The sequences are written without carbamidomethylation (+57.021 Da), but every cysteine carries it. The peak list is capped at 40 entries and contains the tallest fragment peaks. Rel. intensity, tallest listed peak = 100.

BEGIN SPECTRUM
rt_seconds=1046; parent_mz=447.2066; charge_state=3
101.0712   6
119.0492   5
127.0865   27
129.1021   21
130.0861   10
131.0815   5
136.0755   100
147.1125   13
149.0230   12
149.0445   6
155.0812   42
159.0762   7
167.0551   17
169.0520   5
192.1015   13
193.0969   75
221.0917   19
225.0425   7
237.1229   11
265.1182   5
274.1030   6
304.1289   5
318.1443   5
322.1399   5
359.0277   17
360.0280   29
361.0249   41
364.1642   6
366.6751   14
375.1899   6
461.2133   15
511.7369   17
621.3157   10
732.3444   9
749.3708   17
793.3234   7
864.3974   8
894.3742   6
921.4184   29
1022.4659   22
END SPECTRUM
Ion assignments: 101.0712 [imm Q], 127.0865 [a2], 129.1021 [y1-H2O], 130.0861 [y1-NH3], 131.0815 [int. TG-CO], 136.0755 [imm Y], 147.1125 [y1], 155.0812 [b2], 159.0762 [int. TG], 193.0969 [int. GY-CO], 221.0917 [int. GY], 237.1229 [int. YT-CO], 265.1182 [int. YT], 274.1030 [int. TGD], 304.1289 [int. GYT-H2O], 318.1443 [b3], 322.1399 [int. GYT], 364.1642 [y3], 366.6751 [y6-NH3(2+)], 375.1899 [y6(2+)], 461.2133 [y8(2+)], 511.7369 [y9(2+)], 621.3157 [y5], 732.3444 [y6-NH3], 749.3708 [y6], 864.3974 [y7], 921.4184 [y8], 1022.4659 [y9]
Interpretation: PGYTGDQTRGCK (near certain, 99%)
Elemental formula: C54H86N18O20S; Error: -0.5 ppm; Share of listed intensity explained: 76%; Protein's organism: Equus caballus; Residues whose order the peaks leave open: P1-G2, T8-R9, G10-C11

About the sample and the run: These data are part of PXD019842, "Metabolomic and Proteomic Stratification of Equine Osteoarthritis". Organism of origin: Equus caballus. The sample: material: synovial fluid; extract: ProteoMiner depleted. Proteolysis was carried out with trypsin. Instrument for these spectra: Q Exactive.